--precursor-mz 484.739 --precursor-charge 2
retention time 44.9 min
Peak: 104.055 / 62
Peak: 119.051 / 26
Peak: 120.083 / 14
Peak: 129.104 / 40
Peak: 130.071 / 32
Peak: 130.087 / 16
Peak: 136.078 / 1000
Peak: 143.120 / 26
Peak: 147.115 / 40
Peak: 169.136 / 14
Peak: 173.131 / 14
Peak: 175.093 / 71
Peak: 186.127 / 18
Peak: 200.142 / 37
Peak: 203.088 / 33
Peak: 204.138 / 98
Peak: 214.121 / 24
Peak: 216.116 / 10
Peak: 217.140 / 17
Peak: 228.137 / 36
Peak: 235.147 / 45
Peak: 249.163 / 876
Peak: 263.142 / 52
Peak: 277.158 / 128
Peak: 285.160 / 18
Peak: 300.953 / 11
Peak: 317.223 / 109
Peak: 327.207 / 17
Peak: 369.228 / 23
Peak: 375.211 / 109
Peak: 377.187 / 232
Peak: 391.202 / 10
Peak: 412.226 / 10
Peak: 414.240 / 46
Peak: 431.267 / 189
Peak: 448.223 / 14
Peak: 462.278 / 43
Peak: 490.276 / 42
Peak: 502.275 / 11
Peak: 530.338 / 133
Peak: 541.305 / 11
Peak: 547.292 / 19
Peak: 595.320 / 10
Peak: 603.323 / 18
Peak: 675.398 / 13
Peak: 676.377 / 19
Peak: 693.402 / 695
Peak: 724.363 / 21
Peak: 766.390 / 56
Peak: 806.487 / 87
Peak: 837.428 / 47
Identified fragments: 147.115 = y1, 375.211 = y3, 603.323 = y5, 766.390 = y6, 837.428 = y7, 203.088 = b2, 129.104 = y1-H2O, 130.087 = y1-NH3, 175.093 = a2, 104.055 = M immonium, 136.078 = Y immonium
Hits: {"MAYLDPMK": 0.98}
Modified residues: none | Chemical formula: C43H69N9O12S2 | Calculated mass: 967.4507 Da | Intensity explained: 31% | Cleavages seen: 5 of 7 | Neutral mass: 967.463 Da

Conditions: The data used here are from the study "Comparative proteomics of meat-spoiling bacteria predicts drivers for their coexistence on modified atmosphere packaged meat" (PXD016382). Sample details: material: bacterial cells; medium: meat simulation medium; time: exponential growth phase. Protease for the digest: trypsin. Note that the data were acquired on Q Exactive HF-X with HCD fragmentation.